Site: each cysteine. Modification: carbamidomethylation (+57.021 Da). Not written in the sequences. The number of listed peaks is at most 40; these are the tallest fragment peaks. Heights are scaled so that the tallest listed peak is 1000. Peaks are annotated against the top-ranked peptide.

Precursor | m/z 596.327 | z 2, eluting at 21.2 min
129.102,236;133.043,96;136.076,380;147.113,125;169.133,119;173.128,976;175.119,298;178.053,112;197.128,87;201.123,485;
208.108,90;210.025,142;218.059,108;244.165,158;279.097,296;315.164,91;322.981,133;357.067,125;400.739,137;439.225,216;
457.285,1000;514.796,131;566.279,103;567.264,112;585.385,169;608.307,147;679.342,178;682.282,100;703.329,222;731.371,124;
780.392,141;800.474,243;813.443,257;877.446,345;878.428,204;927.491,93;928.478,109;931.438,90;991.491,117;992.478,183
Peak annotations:
175.119 → y1
457.285 → y4
585.385 → y5
800.474 → y7
400.739 → y7^2+
514.796 → y9^2+
279.097 → b2
136.076 → imm(Y)
Rank 1: YDLSQKPGKR (confidence 99%)
Share of listed intensity explained: 31%
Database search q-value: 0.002
Neutral mass: 1190.639 Da
Termini: one end was not made by the enzyme
Order not fixed by the main ion series: S4-Q5, P7-K9

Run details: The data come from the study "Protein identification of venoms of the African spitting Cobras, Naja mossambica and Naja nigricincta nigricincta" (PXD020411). Organisms in this study: Naja mossambica and Naja nigricincta nigricincta. Experimental condition: material: venom; extract: unstained SDS-PAGE, in-gel trypsin digestion; method: DDA re-run with precursor exclusion list. Protein cleavage by trypsin.